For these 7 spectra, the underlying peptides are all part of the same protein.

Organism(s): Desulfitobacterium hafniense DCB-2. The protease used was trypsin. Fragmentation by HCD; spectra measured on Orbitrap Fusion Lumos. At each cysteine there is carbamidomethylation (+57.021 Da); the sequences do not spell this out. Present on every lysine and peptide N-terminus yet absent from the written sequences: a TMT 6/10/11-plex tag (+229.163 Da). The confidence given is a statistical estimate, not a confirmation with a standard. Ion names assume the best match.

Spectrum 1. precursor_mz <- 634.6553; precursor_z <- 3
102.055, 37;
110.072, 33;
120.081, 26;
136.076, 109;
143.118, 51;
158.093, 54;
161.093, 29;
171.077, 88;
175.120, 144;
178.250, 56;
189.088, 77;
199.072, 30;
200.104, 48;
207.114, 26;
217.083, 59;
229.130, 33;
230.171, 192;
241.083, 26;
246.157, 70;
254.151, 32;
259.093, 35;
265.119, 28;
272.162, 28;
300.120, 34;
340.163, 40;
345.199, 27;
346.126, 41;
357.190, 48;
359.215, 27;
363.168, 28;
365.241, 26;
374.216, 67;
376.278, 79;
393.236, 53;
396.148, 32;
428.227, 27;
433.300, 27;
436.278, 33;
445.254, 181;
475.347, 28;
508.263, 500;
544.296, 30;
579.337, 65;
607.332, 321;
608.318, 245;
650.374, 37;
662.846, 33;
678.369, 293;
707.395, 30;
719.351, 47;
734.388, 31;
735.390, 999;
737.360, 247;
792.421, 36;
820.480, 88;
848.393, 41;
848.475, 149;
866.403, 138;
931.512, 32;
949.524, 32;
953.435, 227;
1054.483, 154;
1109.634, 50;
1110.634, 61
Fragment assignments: y1 at 175.120; y2 at 246.157; y3 at 374.216; y4 at 445.254; y5 at 608.318; y6 at 737.360; y7 at 866.403; y8 at 953.435; y9 at 1054.483; b1 at 393.236; b2 at 508.263; b3 at 607.332; b4 at 678.369; b5 at 735.390; b6 at 848.475; b7 at 949.524; y1-17 at 158.093; y2-17 at 229.130; y3-17 at 357.190; y4-17 at 428.227; y6-18 at 719.351; y7-18 at 848.393; b7-18 at 931.512; a1 at 365.241; a3 at 579.337; a4 at 650.374; a5 at 707.395; a6 at 820.480; int(TS-28) at 161.093; int(TS-18) at 171.077; int(TS) at 189.088; int(SE-18) at 199.072; int(AQ) at 200.104; int(SE) at 217.083; int(EE-18) at 241.083; int(GIT-18) at 254.151; int(EE) at 259.093; int(GIT) at 272.162; int(SEE) at 346.126; int(YAQ) at 363.168; immonium E at 102.055; immonium Y at 136.076; whole tag at 230.171
Best match: YDVAGITSEEYAQAR (secure)

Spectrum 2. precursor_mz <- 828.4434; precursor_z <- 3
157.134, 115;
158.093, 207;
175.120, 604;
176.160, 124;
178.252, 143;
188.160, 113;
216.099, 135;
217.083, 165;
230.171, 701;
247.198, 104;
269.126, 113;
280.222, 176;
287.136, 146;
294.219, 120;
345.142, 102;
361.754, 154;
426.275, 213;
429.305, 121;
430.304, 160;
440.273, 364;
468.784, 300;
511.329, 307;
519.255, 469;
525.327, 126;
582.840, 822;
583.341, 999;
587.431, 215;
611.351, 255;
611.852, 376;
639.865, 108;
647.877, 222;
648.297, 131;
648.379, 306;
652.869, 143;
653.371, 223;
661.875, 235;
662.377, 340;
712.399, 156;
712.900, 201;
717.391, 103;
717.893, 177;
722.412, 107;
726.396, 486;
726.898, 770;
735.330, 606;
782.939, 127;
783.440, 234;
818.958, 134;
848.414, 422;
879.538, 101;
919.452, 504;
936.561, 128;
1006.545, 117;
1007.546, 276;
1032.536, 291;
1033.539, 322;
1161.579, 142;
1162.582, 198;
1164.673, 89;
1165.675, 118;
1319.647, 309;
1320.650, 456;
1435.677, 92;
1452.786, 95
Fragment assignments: y1 at 175.120; y4 at 519.255; y5 at 648.297; y6 at 735.330; y7 at 848.414; y8 at 919.452; y9 at 1032.536; y10 at 1161.579; y12 at 1319.647; b1 at 587.431; b1(2+) at 294.219; b3 at 879.538; b3(2+) at 440.273; b4 at 936.561; b4(2+) at 468.784; b5(2+) at 525.327; b6 at 1164.673; b6(2+) at 582.840; b7(2+) at 611.351; b8(2+) at 661.875; b9(2+) at 726.396; b10(2+) at 782.939; y1-17 at 158.093; y2-17 at 287.136; b8-18(2+) at 652.869; b9-18(2+) at 717.391; int(SQ) at 216.099; int(SE) at 217.083; int(ESQ) at 345.142; whole tag at 230.171; b6(2+) M+1 at 583.341; b7(2+) M+1 at 611.852; b8-18(2+) M+1 at 653.371; b8(2+) M+1 at 662.377; b9-18(2+) M+1 at 717.893; b9(2+) M+1 at 726.898; b10(2+) M+1 at 783.440; y9 M+1 at 1033.539; y10 M+1 at 1162.582; b6 M+1 at 1165.675; y12 M+1 at 1320.650
Best match: KYEGLDGTELAISESQER (secure)

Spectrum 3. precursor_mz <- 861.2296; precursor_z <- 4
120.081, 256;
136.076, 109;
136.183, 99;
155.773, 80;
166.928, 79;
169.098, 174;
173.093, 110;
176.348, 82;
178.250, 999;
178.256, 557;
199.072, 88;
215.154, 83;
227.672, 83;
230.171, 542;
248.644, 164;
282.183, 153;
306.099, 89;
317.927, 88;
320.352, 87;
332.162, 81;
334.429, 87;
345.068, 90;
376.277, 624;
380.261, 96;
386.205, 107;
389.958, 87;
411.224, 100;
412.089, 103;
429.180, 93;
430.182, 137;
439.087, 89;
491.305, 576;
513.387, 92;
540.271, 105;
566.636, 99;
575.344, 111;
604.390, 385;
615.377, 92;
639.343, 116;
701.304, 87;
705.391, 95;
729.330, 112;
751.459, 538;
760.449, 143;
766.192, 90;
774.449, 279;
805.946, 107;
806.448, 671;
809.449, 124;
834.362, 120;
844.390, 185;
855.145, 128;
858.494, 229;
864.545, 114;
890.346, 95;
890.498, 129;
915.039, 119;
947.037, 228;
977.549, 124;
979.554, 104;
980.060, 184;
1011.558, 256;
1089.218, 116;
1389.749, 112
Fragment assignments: y1 at 376.277; y2 at 491.305; y3 at 604.390; y4 at 751.459; y5 at 864.545; b2 at 540.271; b3 at 639.343; b5 at 809.449; b10(2+) at 806.448; b12(2+) at 890.498; b13(2+) at 947.037; b14(2+) at 1011.558; b3-64 at 575.344; int(PAI) at 282.183; int(PAIE) at 411.224; immonium F at 120.081; immonium Y at 136.076; whole tag at 230.171
Best match: YM(ox)VLGSTQEKPAIELNEAEIFLDK (secure)

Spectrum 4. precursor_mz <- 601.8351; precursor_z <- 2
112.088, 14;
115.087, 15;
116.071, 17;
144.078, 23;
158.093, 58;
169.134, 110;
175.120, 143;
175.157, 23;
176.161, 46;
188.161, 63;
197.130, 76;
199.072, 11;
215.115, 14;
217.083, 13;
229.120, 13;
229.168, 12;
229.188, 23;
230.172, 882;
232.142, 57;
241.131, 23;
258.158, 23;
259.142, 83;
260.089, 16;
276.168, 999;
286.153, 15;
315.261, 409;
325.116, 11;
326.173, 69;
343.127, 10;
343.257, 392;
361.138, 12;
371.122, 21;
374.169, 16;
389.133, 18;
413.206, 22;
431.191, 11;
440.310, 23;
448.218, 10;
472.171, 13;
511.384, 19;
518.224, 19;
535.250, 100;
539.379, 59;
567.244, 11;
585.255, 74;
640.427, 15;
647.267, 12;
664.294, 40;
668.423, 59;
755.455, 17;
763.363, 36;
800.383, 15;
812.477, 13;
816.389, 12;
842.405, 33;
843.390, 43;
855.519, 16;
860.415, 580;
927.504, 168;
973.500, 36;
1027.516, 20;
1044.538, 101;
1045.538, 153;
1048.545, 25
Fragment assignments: y1 at 175.120; y2 at 276.168; y4 at 448.218; y5 at 535.250; y6 at 664.294; y7 at 763.363; y8 at 860.415; b1 at 343.257; b2 at 440.310; b3 at 539.379; b4 at 668.423; b5 at 755.455; b6 at 812.477; b7 at 927.504; y1-17 at 158.093; y2-18 at 258.158; y2-17 at 259.142; y3-17 at 374.169; y4-17 at 431.191; y5-17 at 518.224; y6-17 at 647.267; y8-18 at 842.405; y8-17 at 843.390; a1 at 315.261; a3 at 511.384; a4 at 640.427; int(PV-28) at 169.134; int(PV) at 197.130; int(ES-18) at 199.072; int(ES) at 217.083; int(VE) at 229.120; int(SGD) at 260.089; int(PVE) at 326.173; int(SGDT) at 361.138; int(ESGD) at 389.133; int(PVES) at 413.206; int(PVESGD) at 585.255; immonium R-17 at 112.088; whole tag at 230.172
Best match: IPVESGDTR (secure)

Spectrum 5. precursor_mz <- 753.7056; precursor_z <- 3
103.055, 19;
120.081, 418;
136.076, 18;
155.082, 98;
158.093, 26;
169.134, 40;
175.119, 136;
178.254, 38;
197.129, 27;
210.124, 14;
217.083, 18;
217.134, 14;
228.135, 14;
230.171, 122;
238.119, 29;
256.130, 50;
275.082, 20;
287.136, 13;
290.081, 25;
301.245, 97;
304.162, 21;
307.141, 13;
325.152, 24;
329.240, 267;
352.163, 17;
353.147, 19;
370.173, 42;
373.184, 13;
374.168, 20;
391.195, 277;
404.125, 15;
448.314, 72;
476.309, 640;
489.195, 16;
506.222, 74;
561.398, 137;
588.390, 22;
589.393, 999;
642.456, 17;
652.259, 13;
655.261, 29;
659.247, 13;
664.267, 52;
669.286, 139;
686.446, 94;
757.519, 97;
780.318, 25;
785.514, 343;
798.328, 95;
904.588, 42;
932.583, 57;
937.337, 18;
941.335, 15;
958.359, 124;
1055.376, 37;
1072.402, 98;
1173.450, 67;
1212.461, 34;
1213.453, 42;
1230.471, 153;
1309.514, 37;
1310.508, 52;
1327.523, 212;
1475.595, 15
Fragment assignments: y1 at 175.119; y2 at 304.162; y3 at 391.195; y4 at 506.222; y5 at 669.286; y6 at 798.328; y7 at 958.359; y8 at 1072.402; y9 at 1173.450; y10 at 1230.471; y11 at 1327.523; y11(2+) at 664.267; b1 at 329.240; b2 at 476.309; b3 at 589.393; b4 at 686.446; b5 at 785.514; b6 at 932.583; y1-17 at 158.093; y2-17 at 287.136; y3-18 at 373.184; y3-17 at 374.168; y4-17 at 489.195; y5-17 at 652.259; y6-18 at 780.318; y7-17 at 941.335; y8-17 at 1055.376; y10-18 at 1212.461; y10-17 at 1213.453; y11-18 at 1309.514; y11-17 at 1310.508; y11-18(2+) at 655.261; a1 at 301.245; a2 at 448.314; a3 at 561.398; a5 at 757.519; a6 at 904.588; int(PG) at 155.082; int(PV-28) at 169.134; int(PV) at 197.129; int(SE) at 217.083; int(PGT-18) at 238.119; int(PGT) at 256.130; int(NC) at 275.082; int(CE) at 290.081; int(PGTN) at 370.173; int(NCE) at 404.125; int(PGTNCE) at 659.247; immonium F at 120.081; immonium Y at 136.076; whole tag at 230.171
Best match: VFIPVFPGTNCEYDSER (secure)

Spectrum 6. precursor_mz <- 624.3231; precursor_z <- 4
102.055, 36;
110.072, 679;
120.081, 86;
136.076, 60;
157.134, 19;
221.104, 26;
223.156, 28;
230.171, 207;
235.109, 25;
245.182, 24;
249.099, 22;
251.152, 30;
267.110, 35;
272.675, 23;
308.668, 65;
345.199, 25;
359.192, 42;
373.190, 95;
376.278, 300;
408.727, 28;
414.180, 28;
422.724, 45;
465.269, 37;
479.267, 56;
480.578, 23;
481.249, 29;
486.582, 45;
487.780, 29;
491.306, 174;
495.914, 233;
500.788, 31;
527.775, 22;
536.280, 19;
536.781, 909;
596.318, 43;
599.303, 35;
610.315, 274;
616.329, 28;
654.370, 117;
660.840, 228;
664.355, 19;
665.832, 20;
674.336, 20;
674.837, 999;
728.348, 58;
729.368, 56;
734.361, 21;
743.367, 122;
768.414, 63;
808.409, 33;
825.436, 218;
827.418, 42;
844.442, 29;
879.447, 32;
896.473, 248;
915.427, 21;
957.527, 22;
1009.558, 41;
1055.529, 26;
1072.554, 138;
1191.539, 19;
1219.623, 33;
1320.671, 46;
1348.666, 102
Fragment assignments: y1 at 376.278; y2 at 491.306; y3 at 654.370; y4 at 768.414; y5 at 825.436; y6 at 896.473; y7 at 1009.558; b1 at 345.199; b2(2+) at 251.152; b3 at 616.329; b3(2+) at 308.668; b4(2+) at 373.190; b5 at 844.442; b5(2+) at 422.724; b6 at 957.527; b6(2+) at 479.267; b7 at 1072.554; b7(2+) at 536.781; b8 at 1219.623; b8(2+) at 610.315; b9 at 1348.666; b9(2+) at 674.837; b10(2+) at 743.367; b10(3+) at 495.914; y5-17 at 808.409; y6-17 at 879.447; b3-17 at 599.303; b4-17 at 728.348; b5-17 at 827.418; b7-17 at 1055.529; b7-18(2+) at 527.775; b9-18(2+) at 665.832; b10-18(2+) at 734.361; a9 at 1320.671; int(EH-18) at 249.099; int(EH) at 267.110; int(FEH) at 414.180; immonium E at 102.055; immonium H at 110.072; immonium F at 120.081; immonium Y at 136.076; whole tag at 230.171
Best match: DRDEVIDFEHLAGNYDK (secure)

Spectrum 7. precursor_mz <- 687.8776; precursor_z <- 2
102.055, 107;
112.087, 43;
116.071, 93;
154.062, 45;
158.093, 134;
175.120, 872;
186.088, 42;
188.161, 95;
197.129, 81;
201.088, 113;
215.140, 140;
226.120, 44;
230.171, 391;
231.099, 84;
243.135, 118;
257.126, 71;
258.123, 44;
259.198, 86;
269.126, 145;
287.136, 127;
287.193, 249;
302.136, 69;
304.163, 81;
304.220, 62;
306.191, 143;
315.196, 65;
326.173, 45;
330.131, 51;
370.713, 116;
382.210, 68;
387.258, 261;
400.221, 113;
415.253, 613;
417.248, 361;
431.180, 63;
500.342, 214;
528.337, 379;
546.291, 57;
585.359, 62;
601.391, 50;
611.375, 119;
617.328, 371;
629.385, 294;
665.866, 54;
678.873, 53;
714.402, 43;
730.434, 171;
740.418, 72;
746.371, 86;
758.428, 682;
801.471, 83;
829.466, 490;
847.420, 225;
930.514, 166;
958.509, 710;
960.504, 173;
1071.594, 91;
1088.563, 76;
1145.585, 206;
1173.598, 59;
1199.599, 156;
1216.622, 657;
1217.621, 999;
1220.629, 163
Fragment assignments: y1 at 175.120; y2 at 304.163; y3 at 417.248; y4 at 546.291; y5 at 617.328; y6 at 746.371; y7 at 847.420; y8 at 960.504; y9 at 1088.563; b1 at 287.193; b2 at 415.253; b3 at 528.337; b4 at 629.385; b5 at 758.428; b6 at 829.466; b7 at 958.509; b8 at 1071.594; y1-17 at 158.093; y2-17 at 287.136; y3-17 at 400.221; b4-18 at 611.375; b5-18 at 740.418; a1 at 259.198; a2 at 387.258; a3 at 500.342; a4 at 601.391; a5 at 730.434; a6 at 801.471; a7 at 930.514; precursor-18(2+) at 678.873; int(IT-18) at 197.129; int(EA) at 201.088; int(IT) at 215.140; int(TE) at 231.099; int(EL) at 243.135; int(TEA) at 302.136; int(EAE) at 330.131; int(TEAE) at 431.180; immonium E at 102.055; immonium R-17 at 112.087; whole tag at 230.171
Best match: GQITEAELER (secure)

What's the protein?
Phosphoribosylformylglycinamidine synthase (Dhaf_1471, B8FNZ8).

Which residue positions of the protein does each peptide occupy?
YDVAGITSEEYAQAR (46-60), GQITEAELER (127-136), KYEGLDGTELAISESQER (540-557), IPVESGDTR (721-729), DRDEVIDFEHLAGNYDK (864-880), YMVLGSTQEKPAIELNEAEIFLDK (954-977), VFIPVFPGTNCEYDSER (1022-1038).

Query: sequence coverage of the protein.
Residue count: 110 covered of 1284 total (9%).